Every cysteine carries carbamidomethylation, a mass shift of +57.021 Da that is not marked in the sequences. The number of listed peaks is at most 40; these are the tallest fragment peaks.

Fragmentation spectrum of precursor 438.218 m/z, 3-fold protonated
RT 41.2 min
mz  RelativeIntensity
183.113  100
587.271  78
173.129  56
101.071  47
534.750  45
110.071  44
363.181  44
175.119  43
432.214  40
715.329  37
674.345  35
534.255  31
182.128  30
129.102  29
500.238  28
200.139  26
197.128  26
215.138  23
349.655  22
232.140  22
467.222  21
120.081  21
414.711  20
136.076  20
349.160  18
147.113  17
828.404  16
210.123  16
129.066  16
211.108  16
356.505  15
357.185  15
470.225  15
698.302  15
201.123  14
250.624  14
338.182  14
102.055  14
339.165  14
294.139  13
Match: QVQEIQSHMGR
Confidence: 99%
Modified residues: none
Bond coverage: 7 of 10
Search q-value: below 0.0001
From protein: Golgi SNAP receptor complex member 2 (Gosr2, O35166)
Residues: 11-21
Observed mass: 1311.632 Da
Stretches of unproven order: Q1-E4
Marked peaks:
101.071 → a1
102.055 → immonium E
110.071 → immonium H
175.119 → y1
200.139 → a2
210.123 → b2-H2O
211.108 → b2-NH3
232.140 → y2
250.624 → y4²⁺
294.139 → y5²⁺
338.182 → b3-H2O
339.165 → b3-NH3
349.160 → y6-H2O²⁺
349.655 → y6-NH3²⁺
363.181 → y3
414.711 → y7²⁺
432.214 → precursor-H2O³⁺
467.222 → b4-H2O
470.225 → y8-H2O²⁺
500.238 → y4
534.255 → y9-H2O²⁺
534.750 → y9-NH3²⁺
587.271 → y5
698.302 → y6-NH3
715.329 → y6

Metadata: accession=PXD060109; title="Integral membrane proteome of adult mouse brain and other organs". The sample originates from Mus musculus. Conditions of this sample: genotype: wild type; material: intestine; extract: integral membrane fraction (carbonate-extracted); time: adult. The protein sample was treated with trypsin for digestion.